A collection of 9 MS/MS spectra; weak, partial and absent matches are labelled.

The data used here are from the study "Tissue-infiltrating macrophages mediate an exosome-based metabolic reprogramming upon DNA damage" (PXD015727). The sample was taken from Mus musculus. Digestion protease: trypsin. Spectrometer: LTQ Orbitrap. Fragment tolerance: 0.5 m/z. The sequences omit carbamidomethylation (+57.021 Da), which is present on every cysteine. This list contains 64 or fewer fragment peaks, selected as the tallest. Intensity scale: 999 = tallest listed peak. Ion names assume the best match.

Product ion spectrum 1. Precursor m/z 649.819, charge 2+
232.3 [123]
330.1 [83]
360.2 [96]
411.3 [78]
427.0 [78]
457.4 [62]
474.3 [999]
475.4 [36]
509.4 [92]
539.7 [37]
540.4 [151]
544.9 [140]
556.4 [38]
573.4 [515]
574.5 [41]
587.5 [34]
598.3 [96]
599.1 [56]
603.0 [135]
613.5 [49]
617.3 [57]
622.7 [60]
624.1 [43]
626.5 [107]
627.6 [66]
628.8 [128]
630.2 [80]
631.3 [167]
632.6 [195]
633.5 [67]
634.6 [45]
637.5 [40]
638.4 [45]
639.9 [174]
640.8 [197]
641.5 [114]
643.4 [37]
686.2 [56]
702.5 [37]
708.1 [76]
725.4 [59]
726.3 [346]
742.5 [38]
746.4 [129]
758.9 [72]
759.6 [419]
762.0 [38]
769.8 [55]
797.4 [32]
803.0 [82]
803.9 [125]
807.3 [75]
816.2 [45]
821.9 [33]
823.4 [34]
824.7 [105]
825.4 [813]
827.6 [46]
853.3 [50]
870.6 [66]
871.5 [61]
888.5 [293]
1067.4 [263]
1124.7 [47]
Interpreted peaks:
- y2, 232.3
- y3, 360.2
- y4, 474.3
- y5, 573.4
- y6, 759.6
- y7, 888.5
- y8²⁺, 509.4
- y9²⁺, 544.9
- b4, 411.3
- b5, 540.4
- b6, 726.3
- b7, 825.4
- b9, 1067.4
- b10, 1124.7
- y5-NH3, 556.4
- y6-NH3, 742.5
- a7, 797.4
- precursor-H2O²⁺, 640.8
- y4 13C, 475.4
- y5 13C, 574.5
Peptide call: [-17.0265]-QVAEEWVNQGR
Confidence: firm, 99%
Chemical formula: C56H83N17O19; Order not shown by the fragments: Q1-V2

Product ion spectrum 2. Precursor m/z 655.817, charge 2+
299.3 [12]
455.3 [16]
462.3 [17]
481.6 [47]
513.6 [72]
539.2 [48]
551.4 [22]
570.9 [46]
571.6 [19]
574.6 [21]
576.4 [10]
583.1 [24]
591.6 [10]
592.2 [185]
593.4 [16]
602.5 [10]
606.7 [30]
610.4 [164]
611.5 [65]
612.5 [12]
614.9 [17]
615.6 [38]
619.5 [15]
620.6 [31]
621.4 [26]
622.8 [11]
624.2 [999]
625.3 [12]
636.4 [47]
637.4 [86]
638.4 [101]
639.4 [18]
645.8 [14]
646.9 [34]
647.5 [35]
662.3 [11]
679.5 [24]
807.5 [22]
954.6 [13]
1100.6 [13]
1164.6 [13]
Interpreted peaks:
- y4, 551.4
- y5, 679.5
- y6, 807.5
- y8²⁺, 513.6
- y9²⁺, 570.9
- y10²⁺, 606.7
- precursor-H2O²⁺, 646.9
Peptide call: VADAM[+15.9949]KQM[+15.9949]QEK
Confidence: good, 90%
Chemical formula: C52H91N15O20S2; Order not shown by the fragments: A4-M5, M8-K11

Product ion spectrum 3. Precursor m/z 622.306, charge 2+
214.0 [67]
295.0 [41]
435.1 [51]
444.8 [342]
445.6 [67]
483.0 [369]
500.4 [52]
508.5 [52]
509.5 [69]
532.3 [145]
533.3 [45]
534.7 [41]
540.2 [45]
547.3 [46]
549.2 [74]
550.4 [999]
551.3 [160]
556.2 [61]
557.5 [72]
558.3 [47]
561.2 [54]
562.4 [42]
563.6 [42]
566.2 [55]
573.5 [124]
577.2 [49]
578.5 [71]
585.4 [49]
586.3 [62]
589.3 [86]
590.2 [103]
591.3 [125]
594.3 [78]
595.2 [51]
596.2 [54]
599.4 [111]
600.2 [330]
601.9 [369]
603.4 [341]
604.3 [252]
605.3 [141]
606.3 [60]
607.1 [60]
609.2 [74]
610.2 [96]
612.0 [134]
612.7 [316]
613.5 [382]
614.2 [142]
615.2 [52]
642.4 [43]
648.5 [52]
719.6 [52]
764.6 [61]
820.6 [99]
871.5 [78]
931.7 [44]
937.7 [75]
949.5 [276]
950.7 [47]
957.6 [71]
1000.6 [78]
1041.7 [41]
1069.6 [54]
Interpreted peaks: -
Peptide call: unassigned

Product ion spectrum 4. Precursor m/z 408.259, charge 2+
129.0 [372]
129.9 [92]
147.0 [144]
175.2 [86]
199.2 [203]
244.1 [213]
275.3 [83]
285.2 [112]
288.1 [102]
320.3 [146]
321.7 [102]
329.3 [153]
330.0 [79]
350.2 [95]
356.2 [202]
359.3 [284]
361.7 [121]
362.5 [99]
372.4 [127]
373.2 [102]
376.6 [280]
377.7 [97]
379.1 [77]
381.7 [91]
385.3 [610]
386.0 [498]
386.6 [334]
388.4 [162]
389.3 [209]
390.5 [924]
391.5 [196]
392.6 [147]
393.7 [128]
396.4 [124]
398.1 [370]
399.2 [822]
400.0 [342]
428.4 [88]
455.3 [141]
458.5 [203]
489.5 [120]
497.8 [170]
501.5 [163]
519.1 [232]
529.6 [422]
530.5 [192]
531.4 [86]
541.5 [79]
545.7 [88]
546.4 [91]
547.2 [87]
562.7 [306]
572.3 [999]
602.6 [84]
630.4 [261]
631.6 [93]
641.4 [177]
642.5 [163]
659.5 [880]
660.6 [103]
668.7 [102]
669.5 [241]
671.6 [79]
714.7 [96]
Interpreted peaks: -
Peptide call: unknown

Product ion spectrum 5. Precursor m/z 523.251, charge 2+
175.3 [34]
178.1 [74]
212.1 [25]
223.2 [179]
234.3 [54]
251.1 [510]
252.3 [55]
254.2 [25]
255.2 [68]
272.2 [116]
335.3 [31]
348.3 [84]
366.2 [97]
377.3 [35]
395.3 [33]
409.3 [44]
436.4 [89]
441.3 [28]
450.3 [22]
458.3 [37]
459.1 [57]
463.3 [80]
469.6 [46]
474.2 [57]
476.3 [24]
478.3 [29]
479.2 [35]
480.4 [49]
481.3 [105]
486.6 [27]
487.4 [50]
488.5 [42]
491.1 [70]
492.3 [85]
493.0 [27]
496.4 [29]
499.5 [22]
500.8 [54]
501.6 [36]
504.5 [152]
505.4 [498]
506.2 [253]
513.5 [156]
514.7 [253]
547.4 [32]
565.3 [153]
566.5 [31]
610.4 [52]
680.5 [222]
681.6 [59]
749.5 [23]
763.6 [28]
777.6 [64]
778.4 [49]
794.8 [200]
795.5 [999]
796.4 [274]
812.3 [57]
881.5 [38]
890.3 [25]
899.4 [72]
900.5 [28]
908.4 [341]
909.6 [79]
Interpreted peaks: -
Peptide call: no reliable match

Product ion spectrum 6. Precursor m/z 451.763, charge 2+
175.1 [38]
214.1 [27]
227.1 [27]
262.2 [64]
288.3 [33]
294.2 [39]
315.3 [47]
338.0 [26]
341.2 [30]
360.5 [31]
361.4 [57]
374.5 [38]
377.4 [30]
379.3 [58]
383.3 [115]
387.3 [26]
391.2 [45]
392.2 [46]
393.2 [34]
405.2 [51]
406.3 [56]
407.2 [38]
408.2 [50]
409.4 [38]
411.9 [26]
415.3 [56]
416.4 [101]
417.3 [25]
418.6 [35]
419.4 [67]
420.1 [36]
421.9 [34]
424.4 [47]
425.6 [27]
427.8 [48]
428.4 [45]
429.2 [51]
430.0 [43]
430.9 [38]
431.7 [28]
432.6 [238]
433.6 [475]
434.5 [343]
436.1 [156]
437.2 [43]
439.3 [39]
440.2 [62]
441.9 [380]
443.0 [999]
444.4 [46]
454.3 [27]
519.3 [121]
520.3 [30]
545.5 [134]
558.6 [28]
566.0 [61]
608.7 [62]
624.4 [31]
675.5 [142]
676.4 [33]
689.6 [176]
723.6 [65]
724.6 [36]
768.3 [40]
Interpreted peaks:
- y2, 262.2
- y3, 361.4
- y5, 545.5
- y7, 689.6
- precursor-H2O²⁺, 443.0
Peptide call: VNGSLAVSR
Confidence: fair, 75%

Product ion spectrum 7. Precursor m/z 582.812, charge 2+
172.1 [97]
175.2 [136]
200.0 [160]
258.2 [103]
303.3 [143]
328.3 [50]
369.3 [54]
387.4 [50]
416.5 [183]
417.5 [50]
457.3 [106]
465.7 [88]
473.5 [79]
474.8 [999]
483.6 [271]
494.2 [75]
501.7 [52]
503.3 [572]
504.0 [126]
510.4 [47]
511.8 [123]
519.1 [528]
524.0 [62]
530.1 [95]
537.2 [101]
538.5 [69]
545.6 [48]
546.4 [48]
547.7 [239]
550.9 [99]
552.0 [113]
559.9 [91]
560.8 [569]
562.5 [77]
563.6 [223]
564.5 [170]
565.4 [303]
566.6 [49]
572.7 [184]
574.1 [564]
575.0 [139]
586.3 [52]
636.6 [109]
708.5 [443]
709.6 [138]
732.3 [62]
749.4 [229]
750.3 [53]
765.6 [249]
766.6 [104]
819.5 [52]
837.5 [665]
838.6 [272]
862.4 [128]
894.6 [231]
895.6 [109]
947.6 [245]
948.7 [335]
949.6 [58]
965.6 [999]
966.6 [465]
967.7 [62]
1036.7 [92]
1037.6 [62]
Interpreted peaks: -
Peptide call: no reliable match

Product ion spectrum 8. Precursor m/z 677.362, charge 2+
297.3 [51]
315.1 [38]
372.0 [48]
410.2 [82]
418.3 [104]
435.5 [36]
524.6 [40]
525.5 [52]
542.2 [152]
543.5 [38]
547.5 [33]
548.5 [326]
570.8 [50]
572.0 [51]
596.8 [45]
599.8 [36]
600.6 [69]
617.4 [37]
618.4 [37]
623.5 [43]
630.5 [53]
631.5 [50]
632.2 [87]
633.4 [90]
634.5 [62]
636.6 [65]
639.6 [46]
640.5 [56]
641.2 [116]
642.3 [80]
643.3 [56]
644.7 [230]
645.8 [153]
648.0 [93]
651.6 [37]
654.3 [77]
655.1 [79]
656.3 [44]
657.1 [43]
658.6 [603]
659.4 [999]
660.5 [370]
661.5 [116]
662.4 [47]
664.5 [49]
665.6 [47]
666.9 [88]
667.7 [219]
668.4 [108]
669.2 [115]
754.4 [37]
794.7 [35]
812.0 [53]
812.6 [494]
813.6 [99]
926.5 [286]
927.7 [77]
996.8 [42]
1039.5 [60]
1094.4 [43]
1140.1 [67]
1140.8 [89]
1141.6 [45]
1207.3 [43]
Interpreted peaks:
- y5, 600.6
- y7, 812.6
- y8, 926.5
- y9, 1039.5
- y10, 1140.8
- b3, 315.1
- b5, 542.2
- b7, 754.4
- b10, 1094.4
- b3-H2O, 297.3
- b4-H2O, 410.2
- b5-NH3, 525.5
- precursor-H2O²⁺, 668.4
- y7 13C, 813.6
- y10 13C, 1141.6
Peptide call: NVTLNPDPNEIK
Confidence: firm, 98%
Chemical formula: C58H96N16O21; Order not shown by the fragments: N1-V2, P6-D7, P8-E10, I11-K12

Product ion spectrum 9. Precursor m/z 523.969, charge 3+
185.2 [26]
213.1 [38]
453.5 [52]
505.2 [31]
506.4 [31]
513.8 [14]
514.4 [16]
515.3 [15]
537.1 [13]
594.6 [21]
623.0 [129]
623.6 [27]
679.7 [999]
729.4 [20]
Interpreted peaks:
- y10²⁺, 594.6
- y11²⁺, 623.0
- y12²⁺, 679.7
- y12³⁺, 453.5
- b2, 213.1
- a2, 185.2
Peptide call: LVLGDNSLAIRENR
Confidence: good, 90%
Chemical formula: C66H116N22O22; Order not shown by the fragments: L1-V2, D5-R14